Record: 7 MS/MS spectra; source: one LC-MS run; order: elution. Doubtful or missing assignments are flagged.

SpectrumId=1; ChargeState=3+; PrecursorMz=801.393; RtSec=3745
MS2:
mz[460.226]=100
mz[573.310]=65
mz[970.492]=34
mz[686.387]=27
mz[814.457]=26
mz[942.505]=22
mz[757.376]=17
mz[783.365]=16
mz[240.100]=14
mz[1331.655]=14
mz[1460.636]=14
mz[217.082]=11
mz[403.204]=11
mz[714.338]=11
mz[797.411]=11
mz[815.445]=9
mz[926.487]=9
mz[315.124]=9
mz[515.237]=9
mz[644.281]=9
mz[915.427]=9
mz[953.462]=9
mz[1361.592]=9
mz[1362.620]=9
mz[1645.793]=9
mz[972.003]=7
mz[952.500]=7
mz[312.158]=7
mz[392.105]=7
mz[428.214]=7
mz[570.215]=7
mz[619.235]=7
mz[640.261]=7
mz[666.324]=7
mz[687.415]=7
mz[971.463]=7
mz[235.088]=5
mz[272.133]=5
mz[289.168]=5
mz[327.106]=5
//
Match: DTLGQEIN[+0.9840]VTC[+57.0215]EVQQLLGNNR [55%]
Fragment assignments:
460.226	y4
573.310	y5
686.387	y6
814.457	y7
942.505	y8
757.376	b7
1460.636	b13
217.082	b2
403.204	y3
797.411	y7-17
515.237	b5
644.281	b6
953.462	b9-18
1361.592	b12
1645.793	y14
312.158	b3-18
428.214	internal LGQE
971.463	b9
272.133	y2-17

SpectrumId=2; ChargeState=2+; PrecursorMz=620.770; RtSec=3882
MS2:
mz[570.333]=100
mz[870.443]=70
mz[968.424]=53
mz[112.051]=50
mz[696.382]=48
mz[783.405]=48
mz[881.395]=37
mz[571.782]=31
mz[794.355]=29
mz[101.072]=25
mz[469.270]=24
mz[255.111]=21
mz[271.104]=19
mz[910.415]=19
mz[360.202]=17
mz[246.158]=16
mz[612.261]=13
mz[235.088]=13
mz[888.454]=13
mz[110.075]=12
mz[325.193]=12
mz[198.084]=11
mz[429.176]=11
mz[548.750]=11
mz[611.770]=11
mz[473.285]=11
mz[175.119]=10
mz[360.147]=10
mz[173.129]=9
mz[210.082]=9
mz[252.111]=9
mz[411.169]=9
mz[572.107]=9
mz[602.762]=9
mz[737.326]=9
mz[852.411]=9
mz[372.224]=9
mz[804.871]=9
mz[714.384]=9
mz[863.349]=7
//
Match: GSQSSGS[+79.9663]PINAR [99%]
Fragment assignments:
570.333	y5
870.443	y9-98
968.424	y9
696.382	y7-98
783.405	y8-98
881.395	y8
571.782	parent-98(2+)
794.355	y7
101.072	Imm-Q
255.111	b3-18
360.202	y3
246.158	y2
612.261	parent-17(2+)
429.176	b5-18
548.750	y10(2+)
611.770	parent-18(2+)
473.285	y4
175.119	y1
360.147	b4
737.326	y6

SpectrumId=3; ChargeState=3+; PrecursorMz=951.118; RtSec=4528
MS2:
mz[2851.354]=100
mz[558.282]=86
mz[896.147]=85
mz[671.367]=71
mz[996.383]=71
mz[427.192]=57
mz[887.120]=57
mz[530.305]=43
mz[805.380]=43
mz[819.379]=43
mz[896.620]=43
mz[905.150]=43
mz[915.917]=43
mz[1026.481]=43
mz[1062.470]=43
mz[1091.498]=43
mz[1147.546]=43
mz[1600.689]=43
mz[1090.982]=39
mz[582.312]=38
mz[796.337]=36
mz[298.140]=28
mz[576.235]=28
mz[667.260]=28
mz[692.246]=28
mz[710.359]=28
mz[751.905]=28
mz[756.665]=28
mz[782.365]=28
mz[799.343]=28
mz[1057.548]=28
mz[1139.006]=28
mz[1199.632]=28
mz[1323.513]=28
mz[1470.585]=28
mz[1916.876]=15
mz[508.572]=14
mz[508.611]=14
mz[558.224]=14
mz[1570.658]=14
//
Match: DVTELIGNTPLVYLNNVAEGC[+305.0682]VGR [25%]
Fragment assignments:
2851.354	parent
558.282	b5
671.367	b6
996.383	y7
1147.546	y19(2+)
298.140	b3-18
710.359	b7-18

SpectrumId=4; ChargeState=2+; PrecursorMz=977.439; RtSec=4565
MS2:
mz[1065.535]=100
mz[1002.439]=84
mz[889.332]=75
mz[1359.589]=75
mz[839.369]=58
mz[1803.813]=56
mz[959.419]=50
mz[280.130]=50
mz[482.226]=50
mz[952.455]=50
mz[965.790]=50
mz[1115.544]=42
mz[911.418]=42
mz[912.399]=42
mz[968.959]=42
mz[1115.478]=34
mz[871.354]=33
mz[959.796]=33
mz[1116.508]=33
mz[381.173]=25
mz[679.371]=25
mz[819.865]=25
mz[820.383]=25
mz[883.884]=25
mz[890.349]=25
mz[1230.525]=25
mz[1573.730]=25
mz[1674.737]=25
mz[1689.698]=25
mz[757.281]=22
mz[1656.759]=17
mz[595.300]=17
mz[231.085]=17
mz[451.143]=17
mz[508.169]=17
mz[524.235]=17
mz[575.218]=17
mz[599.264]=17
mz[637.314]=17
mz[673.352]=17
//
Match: DSGDGTEQVLLDELTTFN [90%]
Fragment assignments:
1065.535	y9
1002.439	b10
889.332	b9
1359.589	b13
839.369	y7
1803.813	b17-18
280.130	y2
482.226	y4
952.455	y8
871.354	b9-18
381.173	y3
1230.525	b12
1573.730	b15
1674.737	b16
1656.759	b16-18
595.300	y5

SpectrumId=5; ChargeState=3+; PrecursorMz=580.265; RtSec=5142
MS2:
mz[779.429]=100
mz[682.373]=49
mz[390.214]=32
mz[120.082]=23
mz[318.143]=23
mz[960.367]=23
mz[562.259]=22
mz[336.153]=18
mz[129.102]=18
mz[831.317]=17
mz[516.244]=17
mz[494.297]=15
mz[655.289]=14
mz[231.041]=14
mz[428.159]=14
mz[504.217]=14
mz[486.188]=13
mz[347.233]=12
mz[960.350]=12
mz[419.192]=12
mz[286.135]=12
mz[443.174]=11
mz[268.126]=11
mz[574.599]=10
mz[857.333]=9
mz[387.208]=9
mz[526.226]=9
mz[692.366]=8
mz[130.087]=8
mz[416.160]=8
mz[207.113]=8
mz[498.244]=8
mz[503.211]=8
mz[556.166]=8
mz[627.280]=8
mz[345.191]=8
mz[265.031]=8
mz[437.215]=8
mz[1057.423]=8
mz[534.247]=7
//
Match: KFC[+305.0682]FEPTSFTVK [40%]
Fragment assignments:
779.429	y7
682.373	y6
390.214	y7(2+)
120.082	Imm-F
318.143	internal TSF-18
960.367	b5
336.153	internal TSF
129.102	y1-18
831.317	b4
494.297	y4
347.233	y3
574.599	parent-17(3+)
130.087	y1-17
416.160	b4(2+)
1057.423	b6

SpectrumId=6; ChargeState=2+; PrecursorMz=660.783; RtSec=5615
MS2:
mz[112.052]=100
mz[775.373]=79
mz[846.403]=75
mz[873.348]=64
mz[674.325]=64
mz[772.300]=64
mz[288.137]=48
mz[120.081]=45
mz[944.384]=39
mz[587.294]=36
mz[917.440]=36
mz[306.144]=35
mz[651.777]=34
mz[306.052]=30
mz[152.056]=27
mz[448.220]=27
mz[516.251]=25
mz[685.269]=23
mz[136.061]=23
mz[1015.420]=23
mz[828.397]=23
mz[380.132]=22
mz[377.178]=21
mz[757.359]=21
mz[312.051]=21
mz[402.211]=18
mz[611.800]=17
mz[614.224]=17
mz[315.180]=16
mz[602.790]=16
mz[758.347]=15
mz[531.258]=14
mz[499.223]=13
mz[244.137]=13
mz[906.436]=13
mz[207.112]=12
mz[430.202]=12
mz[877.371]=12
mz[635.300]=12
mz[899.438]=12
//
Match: ASFAATSANSAS[+79.9663]R [90%]; or ASFAATSANS[+79.9663]ASR [5%]
Localization is not certain.
Fragment assignments (best match):
775.373	y8-98
846.403	y9-98
873.348	y8
674.325	y7-98
772.300	y7
288.137	b3-18
120.081	Imm-F
944.384	y9
587.294	y6-98
917.440	y10-98
306.144	b3
651.777	parent-18(2+)
448.220	b5
516.251	y5-98
685.269	y6
1015.420	y10
377.178	b4
402.211	y4-98
611.800	parent-98(2+)
614.224	y5
315.180	y3-98
531.258	b6-18
244.137	y2-98

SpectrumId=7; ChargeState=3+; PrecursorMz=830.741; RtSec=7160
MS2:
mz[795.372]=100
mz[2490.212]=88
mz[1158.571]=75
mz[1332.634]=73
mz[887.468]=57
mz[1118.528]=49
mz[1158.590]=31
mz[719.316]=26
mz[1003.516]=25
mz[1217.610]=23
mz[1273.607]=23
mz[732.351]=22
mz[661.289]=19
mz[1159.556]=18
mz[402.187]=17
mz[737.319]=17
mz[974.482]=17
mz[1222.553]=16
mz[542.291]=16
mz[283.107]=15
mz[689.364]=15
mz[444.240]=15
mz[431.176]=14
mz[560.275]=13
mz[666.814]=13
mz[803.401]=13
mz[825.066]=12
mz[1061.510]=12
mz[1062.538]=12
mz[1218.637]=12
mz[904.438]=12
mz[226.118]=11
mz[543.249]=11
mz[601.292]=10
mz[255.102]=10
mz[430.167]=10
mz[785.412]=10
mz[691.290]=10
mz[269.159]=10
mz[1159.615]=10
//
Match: DKPDYLATVDVDPSSPTFSSVIH [99%]
Fragment assignments:
1158.571	y11
1332.634	b12
887.468	y8
1118.528	b10
1003.516	b9
1217.610	b11
1273.607	y12
732.351	b6
1159.556	b22-17(2+)
974.482	y9
542.291	y5
689.364	y6
444.240	y8(2+)
666.814	b12(2+)
803.401	b7
825.066	parent-17(3+)
1061.510	y10
904.438	b8
226.118	b2-18
269.159	y2

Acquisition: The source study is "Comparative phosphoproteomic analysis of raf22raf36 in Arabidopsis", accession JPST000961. The material is from Arabidopsis thaliana. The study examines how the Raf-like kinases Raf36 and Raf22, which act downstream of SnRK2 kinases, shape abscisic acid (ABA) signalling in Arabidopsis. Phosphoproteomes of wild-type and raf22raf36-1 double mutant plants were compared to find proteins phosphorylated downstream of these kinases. Proteolysis was carried out with trypsin. Measurements were performed with TripleTOF 5600 as the instrument.